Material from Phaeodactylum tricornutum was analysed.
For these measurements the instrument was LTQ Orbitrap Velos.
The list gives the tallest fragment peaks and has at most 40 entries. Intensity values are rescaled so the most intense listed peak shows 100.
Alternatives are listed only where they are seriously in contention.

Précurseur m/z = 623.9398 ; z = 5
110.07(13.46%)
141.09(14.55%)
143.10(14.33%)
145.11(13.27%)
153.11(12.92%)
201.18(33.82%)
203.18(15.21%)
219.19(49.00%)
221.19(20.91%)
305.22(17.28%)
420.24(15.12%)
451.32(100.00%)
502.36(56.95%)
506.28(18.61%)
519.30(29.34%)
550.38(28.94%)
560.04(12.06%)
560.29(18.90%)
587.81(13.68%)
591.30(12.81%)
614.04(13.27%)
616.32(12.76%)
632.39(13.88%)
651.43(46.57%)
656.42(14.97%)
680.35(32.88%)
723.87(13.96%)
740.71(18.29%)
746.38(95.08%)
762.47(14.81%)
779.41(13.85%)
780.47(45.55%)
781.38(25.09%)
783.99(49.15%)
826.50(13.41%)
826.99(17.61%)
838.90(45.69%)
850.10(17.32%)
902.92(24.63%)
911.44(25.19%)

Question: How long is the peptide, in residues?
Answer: Residue count: 19.

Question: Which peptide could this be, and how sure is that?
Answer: [+304.2054]-DVLQNHYGQSDDQK[+304.2054]VETVK[+304.2054]
Certainty: confident, 99%
Other possibilities: none

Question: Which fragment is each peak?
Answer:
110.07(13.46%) imm H
141.09(14.55%) none
143.10(14.33%) none
145.11(13.27%) none
153.11(12.92%) none
201.18(33.82%) none
203.18(15.21%) none
219.19(49.00%) none
221.19(20.91%) none
305.22(17.28%) whole tag
420.24(15.12%) b_1
451.32(100.00%) y_1
502.36(56.95%) none
506.28(18.61%) b_6^2
519.30(29.34%) b_2
550.38(28.94%) y_2
560.04(12.06%) none
560.29(18.90%) none
587.81(13.68%) b_7^2
591.30(12.81%) none
614.04(13.27%) none
616.32(12.76%) b_8^2
632.39(13.88%) b_3
651.43(46.57%) y_3
656.42(14.97%) y_6^2
680.35(32.88%) b_9^2
723.87(13.96%) b_10^2
740.71(18.29%) none
746.38(95.08%) b_14^3
762.47(14.81%) y_4-H2O
779.41(13.85%) b_15^3
780.47(45.55%) y_4
781.38(25.09%) b_11^2
783.99(49.15%) none
826.50(13.41%) none
826.99(17.61%) none
838.90(45.69%) b_12^2
850.10(17.32%) none
902.92(24.63%) b_13^2
911.44(25.19%) none